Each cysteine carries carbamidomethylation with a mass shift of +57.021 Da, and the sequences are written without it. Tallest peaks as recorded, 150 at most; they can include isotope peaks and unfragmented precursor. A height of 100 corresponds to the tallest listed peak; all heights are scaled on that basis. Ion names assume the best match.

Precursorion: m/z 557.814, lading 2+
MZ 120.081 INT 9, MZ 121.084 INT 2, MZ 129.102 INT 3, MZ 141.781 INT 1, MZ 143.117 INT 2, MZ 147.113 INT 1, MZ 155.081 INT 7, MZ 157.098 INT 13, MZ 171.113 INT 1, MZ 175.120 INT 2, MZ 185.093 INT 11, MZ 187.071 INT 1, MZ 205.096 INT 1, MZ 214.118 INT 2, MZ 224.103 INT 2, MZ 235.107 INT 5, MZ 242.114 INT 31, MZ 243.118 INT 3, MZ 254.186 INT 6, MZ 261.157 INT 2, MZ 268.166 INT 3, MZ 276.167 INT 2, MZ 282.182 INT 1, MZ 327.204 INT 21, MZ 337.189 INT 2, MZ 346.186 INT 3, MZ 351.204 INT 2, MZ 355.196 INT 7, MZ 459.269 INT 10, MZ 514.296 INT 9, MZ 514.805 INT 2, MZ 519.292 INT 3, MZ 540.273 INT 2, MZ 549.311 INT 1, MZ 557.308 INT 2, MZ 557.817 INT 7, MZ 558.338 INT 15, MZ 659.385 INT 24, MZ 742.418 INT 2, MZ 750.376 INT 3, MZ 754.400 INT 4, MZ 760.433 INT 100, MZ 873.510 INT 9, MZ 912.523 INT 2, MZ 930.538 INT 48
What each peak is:
- 175.12: y1 +R
- 346.19: y3 +NG
- 459.27: y4 +I
- 659.39: y6 +TV
- 760.43: y7 +T
- 873.51: y8 +I
- 930.54: y9 +G
- 514.30: y10^2+ +P
- 185.09: b2 +SP
- 242.11: b3 +G
- 355.20: b4 +I
- 742.42: y7-H2O
- 912.52: y9-H2O
- 224.10: b3-H2O
- 337.19: b4-H2O
- 157.10: a2
- 214.12: a3
- 327.20: a4
- 557.82: precursor^2+
- 143.12: int GI-CO
- 155.08: int PG
- 171.11: int GI
- 268.17: int PGI
- 243.12: b3 M+1
ID: SPGITTVINGR [confident]
Mods: none; Elemental formula: C47H83N15O16; Calculated monoisotopic mass: 1113.6142 Da; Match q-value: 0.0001; Residues the ladder does not order: T6-V7, N9-G10

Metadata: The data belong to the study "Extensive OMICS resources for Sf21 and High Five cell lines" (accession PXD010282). The study covers Spodoptera frugiperda and Trichoplusia ni. Experimental condition: strain: High Five; material: cells; extract: tryptic peptides, high pH reversed-phase prefractionated; method: MaxQuant Andromeda peak list, HCD FTMS. Enzyme: trypsin. Fragments with a clear isotope pattern were recalculated as singly charged ions.